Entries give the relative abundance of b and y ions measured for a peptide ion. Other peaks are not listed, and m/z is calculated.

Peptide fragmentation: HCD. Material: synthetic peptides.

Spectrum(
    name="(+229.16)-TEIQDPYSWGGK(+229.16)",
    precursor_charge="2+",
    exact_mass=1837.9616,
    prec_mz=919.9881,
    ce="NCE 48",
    moz=[331.2179, 376.2757, 433.2972, 460.2605, 490.3187, 573.3445, 676.3979, 701.4031, 763.4300, 816.4301, 926.4933, 1023.5461],
    h=[52, 11, 11, 100, 22, 16, 6, 7, 4, 14, 1, 2],
    assignment=["b1", "y1", "y2", "b2", "y3", "b3", "y4", "b4", "y5", "b5", "y6", "y7"]
)

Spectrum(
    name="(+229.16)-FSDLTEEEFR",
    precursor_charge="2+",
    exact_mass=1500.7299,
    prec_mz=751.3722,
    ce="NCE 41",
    moz=[175.1190, 322.1874, 377.2386, 451.2299, 464.2707, 579.2976, 580.2725, 692.3817, 709.3151, 793.4293, 810.3629, 922.4719, 923.4469, 1038.4739, 1051.5145, 1125.5059, 1180.5571],
    h=[76, 82, 29, 22, 14, 100, 31, 31, 6, 24, 8, 27, 60, 6, 18, 11, 6],
    assignment=["y1", "y2", "b1", "y3", "b2", "b3", "y4", "b4", "y5", "b5", "y6", "b6", "y7", "y8", "b7", "y9", "b8"]
)

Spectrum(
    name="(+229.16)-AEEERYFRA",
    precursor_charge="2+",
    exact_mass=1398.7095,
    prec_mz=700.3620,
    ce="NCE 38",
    moz=[246.1561, 301.2073, 356.6981, 393.2245, 421.2194, 422.7217, 430.2499, 485.7407, 504.2534, 550.2620, 556.2878, 559.2925, 577.7876, 655.8382, 688.3351, 712.3889, 841.4315, 844.4362, 970.4741],
    h=[7, 18, 5, 5, 9, 11, 25, 7, 4, 2, 12, 30, 7, 100, 21, 12, 7, 4, 4],
    assignment=["y2", "b1", "y5²⁺", "y3", "y6²⁺", "b5²⁺", "b2", "y7²⁺", "b6²⁺", "y8²⁺", "y4", "b3", "b7²⁺", "b8²⁺", "b4", "y5", "y6", "b5", "y7"]
)

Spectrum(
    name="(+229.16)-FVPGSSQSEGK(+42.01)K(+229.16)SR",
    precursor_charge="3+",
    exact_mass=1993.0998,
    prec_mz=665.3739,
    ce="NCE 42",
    moz=[175.1190, 262.1510, 310.2081, 377.2386, 395.2608, 423.7716, 476.3070, 488.2929, 531.8089, 595.8382, 619.4089, 630.3813, 639.3542, 682.8702, 711.3809, 717.4133, 759.9073, 789.5144, 804.4453, 809.4415, 846.5359, 910.5013, 932.5039, 975.5784, 1019.5359, 1062.6105, 1190.6691, 1277.7010, 1421.7546, 1518.8074],
    h=[17, 6, 1, 100, 2, 18, 65, 2, 3, 3, 2, 13, 3, 5, 5, 9, 60, 1, 5, 9, 9, 3, 1, 3, 1, 6, 1, 2, 3, 8],
    assignment=["y1", "y2", "y3²⁺", "b1", "y4²⁺", "y5²⁺", "b2", "y6²⁺", "y7²⁺", "y8²⁺", "y3", "b4", "y9²⁺", "y10²⁺", "y11²⁺", "b5", "y12²⁺", "y4", "b6", "y13²⁺", "y5", "b13²⁺", "b7", "y6", "b8", "y7", "y8", "y9", "y11", "y12"]
)

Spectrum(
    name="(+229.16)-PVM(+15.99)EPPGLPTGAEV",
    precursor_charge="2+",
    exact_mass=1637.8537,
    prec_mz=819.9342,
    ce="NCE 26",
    moz=[247.1288, 318.1660, 375.1874, 426.2914, 476.2351, 573.2878, 686.3719, 702.3694, 799.4221, 937.4989, 953.4964, 1066.5804, 1264.6809, 1321.7024, 1392.7395],
    h=[4, 1, 2, 2, 1, 59, 2, 17, 3, 5, 10, 100, 3, 1, 4],
    assignment=["y2", "y3", "y4", "b2", "y5", "y6", "y7", "b4", "b5", "y10", "b7", "b8", "b10", "b11", "b12"]
)